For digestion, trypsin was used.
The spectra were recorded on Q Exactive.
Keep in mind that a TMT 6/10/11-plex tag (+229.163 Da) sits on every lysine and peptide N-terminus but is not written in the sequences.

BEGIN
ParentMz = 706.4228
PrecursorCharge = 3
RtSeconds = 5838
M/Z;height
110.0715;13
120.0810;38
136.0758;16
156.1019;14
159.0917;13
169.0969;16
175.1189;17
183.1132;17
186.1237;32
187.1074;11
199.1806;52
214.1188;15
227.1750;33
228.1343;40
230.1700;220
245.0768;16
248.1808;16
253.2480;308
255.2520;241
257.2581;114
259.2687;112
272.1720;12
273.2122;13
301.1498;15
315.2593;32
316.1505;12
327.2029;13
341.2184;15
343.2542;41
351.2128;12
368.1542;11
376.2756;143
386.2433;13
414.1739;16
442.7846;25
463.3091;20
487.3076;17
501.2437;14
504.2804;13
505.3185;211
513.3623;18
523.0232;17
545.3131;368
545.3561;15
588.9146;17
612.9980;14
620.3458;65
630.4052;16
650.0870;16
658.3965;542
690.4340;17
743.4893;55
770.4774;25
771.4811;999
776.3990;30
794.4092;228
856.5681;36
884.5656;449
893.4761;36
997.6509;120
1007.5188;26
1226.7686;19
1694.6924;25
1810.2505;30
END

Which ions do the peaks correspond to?
376.2756 (y1 +K), 505.3185 (y2 +E), 620.3458 (y3 +D), 794.4092 (y5 +SS), 893.4761 (y6 +V), 1007.5188 (y7 +N), 343.2542 (b1 +L), 545.3131 (b3 +SD), 658.3965 (b4 +L), 771.4811 (b5 +L), 884.5656 (b6 +I), 997.6509 (b7 +L), 487.3076 (y2-H2O), 776.3990 (y5-H2O), 315.2593 (a1), 630.4052 (a4), 743.4893 (a5), 856.5681 (a6), 169.0969 (VS-H2O internal), 186.1237 (NV-CO internal), 187.1074 (VS internal), 199.1806 (LL-CO internal), 214.1188 (NV internal), 227.1750 (LL internal), 228.1343 (LN internal), 245.0768 (DE internal), 301.1498 (NVS internal), 316.1505 (SDL internal), 327.2029 (LNV internal), 341.2184 (LLN internal), 230.1700 (cleaved tag)

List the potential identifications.
1. LSDLLILLNVSSDEK (99%)

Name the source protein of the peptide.
SIT4 phosphatase-associated family protein (KIW84_057722, A0A9D4X3W2, Pisum sativum), residues 375 to 389.